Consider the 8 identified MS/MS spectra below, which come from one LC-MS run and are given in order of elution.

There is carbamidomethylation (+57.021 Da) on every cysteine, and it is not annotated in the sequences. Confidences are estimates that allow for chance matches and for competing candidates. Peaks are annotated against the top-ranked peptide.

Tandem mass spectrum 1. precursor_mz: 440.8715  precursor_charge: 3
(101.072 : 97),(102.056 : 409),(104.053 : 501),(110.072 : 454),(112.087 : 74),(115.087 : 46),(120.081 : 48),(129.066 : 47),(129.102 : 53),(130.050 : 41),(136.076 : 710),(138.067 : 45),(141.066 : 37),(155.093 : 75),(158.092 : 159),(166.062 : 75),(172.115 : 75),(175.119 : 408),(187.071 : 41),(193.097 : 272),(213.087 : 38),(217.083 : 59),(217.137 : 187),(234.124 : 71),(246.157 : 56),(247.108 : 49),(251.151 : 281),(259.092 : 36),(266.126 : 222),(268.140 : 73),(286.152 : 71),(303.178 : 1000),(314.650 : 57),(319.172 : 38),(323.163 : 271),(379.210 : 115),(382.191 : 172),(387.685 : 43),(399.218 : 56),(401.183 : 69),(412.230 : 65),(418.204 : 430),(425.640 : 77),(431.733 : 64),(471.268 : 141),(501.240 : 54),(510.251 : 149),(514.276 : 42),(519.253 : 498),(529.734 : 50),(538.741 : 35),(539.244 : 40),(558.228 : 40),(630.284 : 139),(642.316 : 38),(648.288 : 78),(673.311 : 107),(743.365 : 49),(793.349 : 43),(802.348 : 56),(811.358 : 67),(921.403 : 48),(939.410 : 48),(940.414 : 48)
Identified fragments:
imm(Q): 101.07
imm(E): 102.06
imm(M): 104.05
imm(H): 110.07
imm(R-NH3): 112.09
GA internal: 129.07
imm(Y): 136.08
y1-NH3: 158.09
y1: 175.12
TD internal: 217.08
a2: 217.14
y2: 246.16
LH internal: 251.15
HQ internal: 266.13
y3-NH3: 286.15
y3: 303.18
LHQ internal: 379.21
b3: 382.19
y4-NH3: 401.18
y4: 418.20
y5-H2O: 501.24
b4: 510.25
y5: 519.25
y9-H2O++: 529.73
y9++: 538.74
y9++ iso1: 539.24
HQYE internal: 558.23
y6-H2O: 630.28
y6: 648.29
b5: 673.31
y7-H2O: 793.35
b6: 802.35
y7: 811.36
y8-H2O: 921.40
y8: 939.41
y8 iso1: 940.41
Sequences that fit:
  MLHQYETDGAR 99%

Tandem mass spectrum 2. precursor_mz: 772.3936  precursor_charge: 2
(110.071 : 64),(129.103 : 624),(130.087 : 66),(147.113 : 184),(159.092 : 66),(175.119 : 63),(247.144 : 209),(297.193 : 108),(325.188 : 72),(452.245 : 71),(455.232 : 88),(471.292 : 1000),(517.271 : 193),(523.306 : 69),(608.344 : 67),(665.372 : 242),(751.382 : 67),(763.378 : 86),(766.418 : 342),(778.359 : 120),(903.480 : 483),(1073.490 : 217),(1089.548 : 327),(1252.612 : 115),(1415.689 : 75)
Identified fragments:
imm(H): 110.07
y1-H2O: 129.10
y1-NH3: 130.09
y1: 147.11
imm(W): 159.09
PGGI internal: 325.19
y9++: 452.25
b3: 455.23
y5: 471.29
y6: 608.34
y7: 665.37
precursor-H2O++: 763.38
y8: 766.42
b5: 778.36
y9: 903.48
b8: 1073.49
y10: 1089.55
y11: 1252.61
y12: 1415.69
Sequences that fit:
  KYYWHTGHPGGIK 99%

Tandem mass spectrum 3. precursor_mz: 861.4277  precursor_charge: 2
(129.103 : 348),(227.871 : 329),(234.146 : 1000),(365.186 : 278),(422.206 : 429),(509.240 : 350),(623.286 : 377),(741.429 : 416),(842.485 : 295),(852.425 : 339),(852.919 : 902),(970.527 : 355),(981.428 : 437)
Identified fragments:
y1-H2O: 129.10
y2: 234.15
y3: 365.19
y4: 422.21
y5: 509.24
y6: 623.29
b7: 741.43
b8: 842.49
precursor-H2O++: 852.43
precursor-NH3++: 852.92
b9: 970.53
y9: 981.43
Sequences that fit:
  RLSGEVVTQENSGMSK 99%

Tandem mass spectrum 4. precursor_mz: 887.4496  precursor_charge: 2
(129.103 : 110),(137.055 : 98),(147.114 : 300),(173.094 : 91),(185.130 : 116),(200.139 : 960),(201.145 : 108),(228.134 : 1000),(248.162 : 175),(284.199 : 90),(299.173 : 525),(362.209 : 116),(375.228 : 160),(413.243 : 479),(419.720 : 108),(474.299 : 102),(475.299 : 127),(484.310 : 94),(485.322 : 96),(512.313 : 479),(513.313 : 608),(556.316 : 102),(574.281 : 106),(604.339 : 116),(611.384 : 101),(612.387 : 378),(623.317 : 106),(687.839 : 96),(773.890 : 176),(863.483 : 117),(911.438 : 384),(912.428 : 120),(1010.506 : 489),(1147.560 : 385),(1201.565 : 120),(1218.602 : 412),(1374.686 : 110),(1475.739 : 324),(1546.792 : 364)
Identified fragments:
y1-H2O: 129.10
y1: 147.11
AT internal: 173.09
IA internal: 185.13
a2: 200.14
a2 iso1: 201.15
b2: 228.13
y2: 248.16
b3: 299.17
y3: 362.21
b6: 556.32
y10++: 574.28
y5: 623.32
y13++: 687.84
y15++: 773.89
b9: 863.48
y8: 911.44
y9: 1010.51
y10: 1147.56
y11-NH3: 1201.57
y11: 1218.60
y13: 1374.69
y14: 1475.74
y15: 1546.79
Sequences that fit:
  NIATGVAHVNSSFNNTK 99%

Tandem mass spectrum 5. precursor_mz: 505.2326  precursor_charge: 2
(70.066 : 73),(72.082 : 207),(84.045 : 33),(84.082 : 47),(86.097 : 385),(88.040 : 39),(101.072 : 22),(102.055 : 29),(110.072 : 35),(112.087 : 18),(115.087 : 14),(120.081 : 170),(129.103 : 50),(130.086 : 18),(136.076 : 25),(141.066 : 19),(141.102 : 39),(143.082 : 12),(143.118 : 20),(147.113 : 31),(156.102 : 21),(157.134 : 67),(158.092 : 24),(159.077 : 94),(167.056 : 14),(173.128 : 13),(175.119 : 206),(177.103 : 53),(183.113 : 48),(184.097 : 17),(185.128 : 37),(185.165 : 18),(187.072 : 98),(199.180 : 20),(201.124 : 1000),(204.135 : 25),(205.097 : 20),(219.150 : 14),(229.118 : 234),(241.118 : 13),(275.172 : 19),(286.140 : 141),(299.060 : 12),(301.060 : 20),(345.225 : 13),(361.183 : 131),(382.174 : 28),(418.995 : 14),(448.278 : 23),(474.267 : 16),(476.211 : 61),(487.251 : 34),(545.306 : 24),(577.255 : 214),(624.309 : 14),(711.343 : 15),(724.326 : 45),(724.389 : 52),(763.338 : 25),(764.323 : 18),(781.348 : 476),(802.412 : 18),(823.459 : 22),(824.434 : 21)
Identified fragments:
imm(L/I): 86.10
a1: 88.04
imm(R-NH3): 112.09
imm(F): 120.08
y1-NH3: 158.09
DA-CO internal: 159.08
y1: 175.12
GF-CO internal: 177.10
DA internal: 187.07
a2: 201.12
GF internal: 205.10
b2: 229.12
b3: 286.14
y3: 361.18
y7-H2O++: 382.17
y4: 476.21
y5: 577.26
y6: 724.33
y7-H2O: 763.34
y7-NH3: 764.32
y7: 781.35
Sequences that fit:
  DLGFTDADR 99%

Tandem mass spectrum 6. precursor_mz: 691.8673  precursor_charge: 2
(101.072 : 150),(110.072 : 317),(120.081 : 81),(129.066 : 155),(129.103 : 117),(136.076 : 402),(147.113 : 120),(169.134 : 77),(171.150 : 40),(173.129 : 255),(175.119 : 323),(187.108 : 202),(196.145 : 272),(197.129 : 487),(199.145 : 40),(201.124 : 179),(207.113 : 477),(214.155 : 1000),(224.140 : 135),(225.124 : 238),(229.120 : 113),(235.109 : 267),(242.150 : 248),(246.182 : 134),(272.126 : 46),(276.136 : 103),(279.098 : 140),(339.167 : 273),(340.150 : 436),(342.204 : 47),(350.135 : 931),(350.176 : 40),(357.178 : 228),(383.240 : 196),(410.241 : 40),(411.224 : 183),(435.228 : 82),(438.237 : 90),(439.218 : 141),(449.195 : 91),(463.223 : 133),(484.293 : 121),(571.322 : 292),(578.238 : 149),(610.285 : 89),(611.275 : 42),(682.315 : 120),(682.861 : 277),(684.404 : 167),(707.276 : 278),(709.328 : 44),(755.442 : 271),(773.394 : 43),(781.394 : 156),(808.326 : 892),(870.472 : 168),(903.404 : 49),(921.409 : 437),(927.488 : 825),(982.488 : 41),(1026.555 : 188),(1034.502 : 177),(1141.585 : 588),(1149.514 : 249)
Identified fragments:
a1: 101.07
imm(H): 110.07
y1-H2O: 129.10
y1: 147.11
LS-CO internal: 173.13
LS internal: 201.12
a2: 214.16
b2-H2O: 224.14
b2-NH3: 225.12
ID internal: 229.12
b2: 242.15
y2: 246.18
DVG internal: 272.13
b3-H2O: 339.17
b3-NH3: 340.15
b3: 357.18
y3: 383.24
b4-H2O: 438.24
b4-NH3: 439.22
y4: 484.29
y5: 571.32
b6-H2O: 610.29
b6-NH3: 611.28
precursor-H2O++: 682.86
y6: 684.40
y7: 755.44
y8: 870.47
y9: 927.49
b10-H2O: 982.49
y10: 1026.56
y11: 1141.59
Sequences that fit:
  QIDVGDALSTHVK 99%
Probable second peptide in the scan: AYDLLTEENCR/2 at m/z 692.31, with y1 175.12, b2 235.11, b3 350.14, y3 449.20, b4 463.22, y4 578.24, y5 707.28, y6 808.33, y7 921.41, y8 1034.50

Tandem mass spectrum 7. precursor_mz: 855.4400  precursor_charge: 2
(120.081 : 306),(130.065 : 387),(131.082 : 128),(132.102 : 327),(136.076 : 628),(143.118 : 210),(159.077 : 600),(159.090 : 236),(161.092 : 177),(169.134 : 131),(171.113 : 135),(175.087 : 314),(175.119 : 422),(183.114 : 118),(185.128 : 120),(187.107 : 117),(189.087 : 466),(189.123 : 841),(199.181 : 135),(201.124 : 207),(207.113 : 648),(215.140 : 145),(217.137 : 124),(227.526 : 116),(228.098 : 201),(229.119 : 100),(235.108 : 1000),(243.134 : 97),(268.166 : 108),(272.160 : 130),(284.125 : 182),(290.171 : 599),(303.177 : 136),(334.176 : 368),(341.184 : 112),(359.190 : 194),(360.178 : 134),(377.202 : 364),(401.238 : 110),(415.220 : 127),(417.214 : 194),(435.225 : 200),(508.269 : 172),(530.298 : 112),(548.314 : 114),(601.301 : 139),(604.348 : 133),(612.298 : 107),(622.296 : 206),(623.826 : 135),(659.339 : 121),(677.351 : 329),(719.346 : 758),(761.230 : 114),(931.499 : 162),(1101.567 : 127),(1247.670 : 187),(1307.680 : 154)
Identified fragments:
TG-CO internal: 131.08
y1: 132.10
imm(Y): 136.08
TG internal: 159.08
ST-CO internal: 161.09
y2-H2O: 171.11
VT-H2O internal: 183.11
VS internal: 187.11
ST internal: 189.09
y2: 189.12
VT internal: 201.12
a2: 207.11
TL internal: 215.14
ID internal: 229.12
b2: 235.11
LE internal: 243.13
y3-H2O: 272.16
y3: 290.17
b3: 334.18
y4-H2O: 359.19
y4: 377.20
TLEA internal: 415.22
b4-H2O: 417.21
b4: 435.23
b5-H2O: 530.30
b5: 548.31
b6-H2O: 659.34
b6: 677.35
b11-H2O: 1101.57
Sequences that fit:
  AYVTLEAGNSIDVSTGL 90%

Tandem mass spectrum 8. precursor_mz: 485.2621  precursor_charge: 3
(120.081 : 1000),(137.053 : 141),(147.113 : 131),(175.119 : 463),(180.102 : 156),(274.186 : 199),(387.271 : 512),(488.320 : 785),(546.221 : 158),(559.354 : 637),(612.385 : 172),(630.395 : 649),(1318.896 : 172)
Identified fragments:
imm(F): 120.08
y1: 175.12
y3: 387.27
y4: 488.32
b5-H2O: 546.22
y5: 559.35
y6-H2O: 612.39
y6: 630.40
Sequences that fit:
  STLM[Oxidation]DFLAATVLR 90%

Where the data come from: Species of origin: Paracoccus denitrificans PD1222. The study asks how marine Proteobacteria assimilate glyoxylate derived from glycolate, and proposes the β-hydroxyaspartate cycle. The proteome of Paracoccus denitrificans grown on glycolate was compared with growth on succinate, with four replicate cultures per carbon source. Mid-exponential cells in minimal medium with succinate or glycolate; SDS lysis with heat and sonication, TCEP reduction, iodoacetamide alkylation, SP3 cleanup, trypsin digestion, C18 desalting; LC-MS/MS on Q Exactive. The sample: strain: PD1222; material: cells; time: mid-exponential phase; extract: SDS lysate, tryptic peptides (SP3). The proteins were cleaved with trypsin. Run on Q Exactive.